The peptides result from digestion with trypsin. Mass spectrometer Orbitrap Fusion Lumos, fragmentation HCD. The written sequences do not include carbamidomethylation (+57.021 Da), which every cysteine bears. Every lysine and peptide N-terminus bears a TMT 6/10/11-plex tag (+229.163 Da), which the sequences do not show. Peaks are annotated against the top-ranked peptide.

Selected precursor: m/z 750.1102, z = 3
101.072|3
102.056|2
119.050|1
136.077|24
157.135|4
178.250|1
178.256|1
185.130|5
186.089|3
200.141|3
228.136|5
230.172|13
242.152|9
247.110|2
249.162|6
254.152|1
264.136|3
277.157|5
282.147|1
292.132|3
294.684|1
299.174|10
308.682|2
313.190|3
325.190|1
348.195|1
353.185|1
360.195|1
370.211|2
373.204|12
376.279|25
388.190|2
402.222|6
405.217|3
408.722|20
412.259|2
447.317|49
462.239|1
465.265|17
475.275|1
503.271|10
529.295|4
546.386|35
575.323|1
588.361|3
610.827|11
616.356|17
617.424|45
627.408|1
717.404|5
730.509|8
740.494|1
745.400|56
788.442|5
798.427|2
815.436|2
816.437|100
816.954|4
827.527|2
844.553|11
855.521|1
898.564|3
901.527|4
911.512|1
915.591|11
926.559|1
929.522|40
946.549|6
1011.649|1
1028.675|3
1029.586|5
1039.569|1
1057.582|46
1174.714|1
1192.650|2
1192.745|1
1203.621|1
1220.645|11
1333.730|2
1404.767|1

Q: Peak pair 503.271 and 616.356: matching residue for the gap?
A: The residue matching the gap of 113.085 is leucine or isoleucine (L/I), residue mass 113.084.

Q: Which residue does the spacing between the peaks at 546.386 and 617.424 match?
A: The distance between the peaks is 71.038, which fits the residue mass of alanine (A), 71.037.

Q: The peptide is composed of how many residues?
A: The peptide is 17 residues long.

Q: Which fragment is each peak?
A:
Q immonium	101.072
E immonium	102.056
Y immonium	136.077
internal AL-CO	157.135
internal AL	185.130
internal AN	186.089
internal NL-CO	200.141
internal NL	228.136
cleaved tag	230.172
internal LQ	242.152
internal YL-CO	249.162
internal QY-CO	264.136
internal YL	277.157
internal QY	292.132
internal LAN	299.174
internal ALQ	313.190
internal YLA	348.195
internal ANLA	370.211
y1	376.279
b2	402.222
internal LQY	405.217
internal LANL	412.259
y2	447.317
internal YLAN	462.239
a3	475.275
b3	503.271
y3	546.386
a4	588.361
b4	616.356
y4	617.424
a5	717.404
y5	730.509
b5	745.400
a6	788.442
b6-H2O	798.427
b6	816.437
y6-NH3	827.527
y6	844.553
y7-NH3	898.564
a7	901.527
b7-H2O	911.512
y7	915.591
b7	929.522
y8-NH3	1011.649
y8	1028.675
a8	1029.586
b8-H2O	1039.569
b8	1057.582
y9-NH3	1174.714
a9	1192.650
b9-NH3	1203.621
b9	1220.645
b10	1333.730
b11	1404.767

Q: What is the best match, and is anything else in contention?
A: GDTLEALQYLANLAVAK
Confidence: 99%